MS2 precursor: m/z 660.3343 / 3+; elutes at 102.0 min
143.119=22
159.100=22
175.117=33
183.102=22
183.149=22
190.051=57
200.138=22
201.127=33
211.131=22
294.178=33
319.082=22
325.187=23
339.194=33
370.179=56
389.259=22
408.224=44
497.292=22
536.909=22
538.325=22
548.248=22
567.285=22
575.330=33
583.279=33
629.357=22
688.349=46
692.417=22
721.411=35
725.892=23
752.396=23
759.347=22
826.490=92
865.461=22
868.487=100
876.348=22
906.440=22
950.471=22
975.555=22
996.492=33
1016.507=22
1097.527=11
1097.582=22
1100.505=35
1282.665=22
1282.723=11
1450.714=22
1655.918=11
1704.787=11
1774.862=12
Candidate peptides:
* [Acetyl]-M[Oxidation]EPLPAANTQFSLNLFK | probable, 90%
Mods: acetylation on the N-terminus and oxidation on M1; Monoisotopic mass: 1977.9870 Da; Mass error: -3.0 ppm; Share of listed intensity explained: 24%; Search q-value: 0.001; Order taken from the database: E2-L4, P5-A6, A7-N8, T9-Q10, S12-L15, F16-K17
What each peak is: {"190.051": "b1+", "294.178": "y2+", "583.279": "internal-PAANTQ", "721.411": "y6+", "725.892": "y13++", "868.487": "y7+", "1097.582": "y9+", "1282.665": "y11+"}

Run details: Organism(s): Cyprinus carpio. Recorded for this sample: material: skin mucus; treatment: Ichthyophthirius multifiliis exposure by cohabitation; time: 1 day post-exposure; group: exposed 1 day. Enzyme: trypsin. Acquired on TripleTOF 5600.